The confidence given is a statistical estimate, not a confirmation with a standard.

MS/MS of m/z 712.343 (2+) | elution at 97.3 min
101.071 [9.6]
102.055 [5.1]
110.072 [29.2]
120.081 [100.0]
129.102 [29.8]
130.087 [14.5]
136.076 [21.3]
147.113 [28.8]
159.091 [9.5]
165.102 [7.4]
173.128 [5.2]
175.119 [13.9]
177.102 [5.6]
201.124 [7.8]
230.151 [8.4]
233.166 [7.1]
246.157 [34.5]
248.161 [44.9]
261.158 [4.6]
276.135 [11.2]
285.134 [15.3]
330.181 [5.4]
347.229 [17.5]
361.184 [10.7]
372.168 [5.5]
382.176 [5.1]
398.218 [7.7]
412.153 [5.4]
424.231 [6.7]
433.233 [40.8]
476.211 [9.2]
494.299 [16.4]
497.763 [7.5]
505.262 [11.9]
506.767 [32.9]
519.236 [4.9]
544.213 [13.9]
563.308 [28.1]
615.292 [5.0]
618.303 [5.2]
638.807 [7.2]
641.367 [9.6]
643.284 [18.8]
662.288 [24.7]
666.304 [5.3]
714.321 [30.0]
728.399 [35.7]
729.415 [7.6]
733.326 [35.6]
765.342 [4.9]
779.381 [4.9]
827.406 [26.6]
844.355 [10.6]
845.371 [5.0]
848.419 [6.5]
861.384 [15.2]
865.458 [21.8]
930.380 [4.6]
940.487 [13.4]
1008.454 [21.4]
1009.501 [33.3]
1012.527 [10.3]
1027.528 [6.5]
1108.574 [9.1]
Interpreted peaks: 147.113: y1 | 248.161: y2 | 347.229: y3 | 494.299: y4 | 641.367: y5 | 728.399: y6 | 865.458: y7 | 433.233: y7++ | 1012.527: y8 | 506.767: y8++ | 563.308: y9++ | 638.807: y10++ | 412.153: b3 | 930.380: b7 | 129.102: y1-H2O | 130.087: y1-NH3 | 230.151: y2-H2O | 424.231: y7-H2O++ | 497.763: y8-H2O++ | 173.128: int. VT-CO | 201.124: int. VT | 233.166: int. LF-CO | 261.158: int. LF | 285.134: int. FH | 372.168: int. FHS | 382.176: int. SFF | 398.218: int. LFH | 519.236: int. FHSF | 110.072: immonium H | 120.081: immonium F
Leading candidate: FC(+47.98)LFHSFFVTK, probability 0.90
Intensity explained: 55% | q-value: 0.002 | Order taken from the database: none

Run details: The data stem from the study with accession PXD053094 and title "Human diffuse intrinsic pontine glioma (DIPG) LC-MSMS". The specimen is from Homo sapiens. Whole-cell lysates of DIPG cells immunoprecipitated with anti-Flag affinity gel, eluates run on SDS-PAGE, Coomassie-stained bands excised, in-gel digested and analysed by LC-MS/MS on a Q Exactive HF; database search against human UniProt at 1% FDR. Sample conditions: material: anti-Flag immunoprecipitate from whole-cell lysate; extract: Flag affinity pull-down, SDS-PAGE gel bands. Digestion enzyme: trypsin. Data were collected with HCD fragmentation on Q Exactive HF.